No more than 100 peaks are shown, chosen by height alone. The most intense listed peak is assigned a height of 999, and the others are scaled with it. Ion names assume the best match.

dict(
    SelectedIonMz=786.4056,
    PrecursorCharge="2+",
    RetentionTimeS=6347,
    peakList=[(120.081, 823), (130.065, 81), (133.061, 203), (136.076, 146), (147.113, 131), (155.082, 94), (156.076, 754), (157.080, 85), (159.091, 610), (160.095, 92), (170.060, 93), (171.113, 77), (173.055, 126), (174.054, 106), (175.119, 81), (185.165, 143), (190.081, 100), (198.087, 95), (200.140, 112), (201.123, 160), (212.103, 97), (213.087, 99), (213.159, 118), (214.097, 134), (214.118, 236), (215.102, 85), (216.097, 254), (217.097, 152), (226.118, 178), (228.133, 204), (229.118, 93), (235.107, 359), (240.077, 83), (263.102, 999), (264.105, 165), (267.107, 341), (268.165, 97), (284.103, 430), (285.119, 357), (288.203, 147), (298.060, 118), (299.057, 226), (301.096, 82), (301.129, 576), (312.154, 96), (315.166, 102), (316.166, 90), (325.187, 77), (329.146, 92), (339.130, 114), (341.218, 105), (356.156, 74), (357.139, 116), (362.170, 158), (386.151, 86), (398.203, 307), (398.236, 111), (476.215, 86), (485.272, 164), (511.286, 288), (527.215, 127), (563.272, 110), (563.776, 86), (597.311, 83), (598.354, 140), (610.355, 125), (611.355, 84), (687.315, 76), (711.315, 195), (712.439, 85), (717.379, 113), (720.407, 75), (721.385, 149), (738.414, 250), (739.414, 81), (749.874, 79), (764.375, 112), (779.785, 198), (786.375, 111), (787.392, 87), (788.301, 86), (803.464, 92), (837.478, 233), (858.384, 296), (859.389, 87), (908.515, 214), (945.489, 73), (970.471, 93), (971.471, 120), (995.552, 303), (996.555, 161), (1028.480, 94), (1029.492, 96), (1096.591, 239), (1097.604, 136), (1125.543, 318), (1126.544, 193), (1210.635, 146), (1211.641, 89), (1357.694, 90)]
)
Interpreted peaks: 120.081 Imm-F, 156.076 y1, 157.080 y1 M+1, 235.107 a2, 263.102 b2, 264.105 b2 M+1, 267.107 y2-H2O, 285.119 y2, 315.166 int. VNT, 329.146 int. DVN, 341.218 int. QVL, 362.170 b3, 398.203 y3, 398.236 int. AVQV, 476.215 b4, 511.286 y4, 597.311 y11-NH3 2+, 610.355 y5, 611.355 y5 M+1, 720.407 y6-H2O, 721.385 y6-NH3, 738.414 y6, 739.414 y6 M+1, 837.478 y7, 908.515 y8, 995.552 y9, 996.555 y9 M+1, 1096.591 y10, 1097.604 y10 M+1, 1210.635 y11, 1211.641 y11 M+1
First choice: FDVNTSAVQVLIEH
Estimated confidence: high
Mods: none; Elemental formula: C70H110N18O23; Theoretical neutral mass: 1570.7991 Da; Mass error: -1.6 ppm; Cleavages seen: 12 of 13; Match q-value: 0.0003; Protein's organism: Homo sapiens; Specificity: one end was not made by the enzyme; Residues whose order the peaks leave open: F1-D2

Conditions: The origin of the sample is Homo sapiens. Sample details: strain: hTERT ipn02.3 2lambda Schwann cell line; material: cultured Schwann cells; genotype: NF2 knockout; clone: NF2 knockout clone 3; medium: DMEM with 10% fetal bovine serum; extract: multiplexed kinase inhibitor bead (MIB) enrichment. Proteins were cut into peptides with trypsin. Peptides were fragmented with HCD and the spectra were recorded on Q Exactive HF.